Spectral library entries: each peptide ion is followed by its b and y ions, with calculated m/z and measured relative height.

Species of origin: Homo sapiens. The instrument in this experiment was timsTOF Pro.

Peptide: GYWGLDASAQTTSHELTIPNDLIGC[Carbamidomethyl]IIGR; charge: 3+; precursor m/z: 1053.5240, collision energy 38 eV
1376.700, 0.645 (y26^2)
1291.648, 0.322 (y24^2)
1227.651, 0.333 (y11)
1198.616, 0.256 (y22^2)
1186.064, 0.700 (b22^2)
1155.099, 0.500 (y21^2)
1072.008, 0.989 (b20^2)
1055.552, 0.511 (y19^2)
1014.987, 0.311 (b19^2)
1005.028, 0.300 (y18^2)
966.460, 0.622 (b18^2)
909.918, 0.978 (b17^2)
850.373, 0.111 (b8)
788.445, 0.222 (y7)
777.937, 0.522 (y14^2)
692.304, 0.633 (b6)
675.361, 0.489 (y6)
614.329, 1.000 (y11^2)
464.193, 0.256 (b4)
407.171, 0.322 (b3)

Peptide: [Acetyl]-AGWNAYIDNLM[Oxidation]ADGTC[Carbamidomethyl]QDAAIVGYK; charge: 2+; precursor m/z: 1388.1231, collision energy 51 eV
1493.637, 0.094 (b13)
1468.674, 0.079 (y14)
1397.637, 0.611 (y13)
1307.573, 0.518 (b11)
1282.610, 0.403 (y12)
1225.588, 0.554 (y11)
1160.537, 0.532 (b10)
1047.453, 0.166 (b9)
964.510, 0.353 (y9)
836.451, 0.388 (y8)
818.383, 0.317 (b7)
721.424, 0.158 (y7)
705.299, 0.554 (b6)
650.387, 0.489 (y6)
579.350, 0.353 (y5)
542.236, 0.662 (b5)
471.199, 0.338 (b4)
466.266, 0.647 (y4)
367.198, 1.000 (y3)
357.156, 0.281 (b3)
310.176, 0.417 (y2)

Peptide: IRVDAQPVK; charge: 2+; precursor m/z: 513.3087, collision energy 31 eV
879.505, 0.210 (b8)
780.436, 0.104 (b7)
756.425, 0.065 (y7)
683.383, 1.000 (b6)
657.357, 0.149 (y6)
555.325, 0.323 (b5)
542.330, 0.171 (y5)
484.288, 0.412 (b4)
369.261, 0.178 (b3)
343.234, 0.227 (y3)
246.181, 0.070 (y2)

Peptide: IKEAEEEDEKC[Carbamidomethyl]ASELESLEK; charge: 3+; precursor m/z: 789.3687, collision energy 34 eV
1201.558, 0.248 (b10)
1165.541, 0.304 (y10)
1127.007, 0.408 (y19^2)
1110.497, 0.432 (b19^2)
1073.463, 0.448 (b9)
1062.960, 0.656 (y18^2)
1045.975, 0.352 (b18^2)
1005.510, 0.080 (y9)
998.439, 0.400 (y17^2)
962.920, 0.664 (y16^2)
945.917, 0.312 (b16^2)
944.421, 0.360 (b8)
934.473, 0.592 (y8)
898.399, 0.680 (y15^2)
881.396, 0.104 (b15^2)
847.441, 0.320 (y7)
829.394, 1.000 (b7)
769.356, 0.440 (y13^2)
718.398, 0.328 (y6)
716.817, 0.576 (b12^2)
711.843, 0.288 (y12^2)
700.351, 0.192 (b6)
681.298, 0.208 (b11^2)
647.321, 0.568 (y11^2)
605.314, 0.168 (y5)
601.283, 0.472 (b10^2)
571.309, 0.672 (b5)
476.271, 0.816 (y4)
442.266, 0.536 (b4)
389.239, 0.264 (y3)
371.229, 0.200 (b3)
242.186, 0.464 (b2)

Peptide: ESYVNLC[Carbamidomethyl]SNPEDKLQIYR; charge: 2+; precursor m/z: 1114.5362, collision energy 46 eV
1362.701, 0.115 (y11)
1161.626, 0.500 (y9)
1067.446, 0.104 (b9)
953.403, 0.104 (b8)
866.371, 0.302 (b7)
820.504, 0.427 (y6)
706.341, 0.281 (b6)
692.409, 0.323 (y5)
593.257, 1.000 (b5)
579.325, 0.792 (y4)
479.214, 0.448 (b4)
451.266, 0.344 (y3)
380.145, 0.646 (b3)
338.182, 0.417 (y2)

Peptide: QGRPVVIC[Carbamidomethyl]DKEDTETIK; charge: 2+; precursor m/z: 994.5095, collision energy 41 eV
1025.520, 0.256 (b9)
750.462, 0.359 (b7)
637.378, 0.487 (b6)
591.335, 0.479 (y5)
538.310, 1.000 (b5)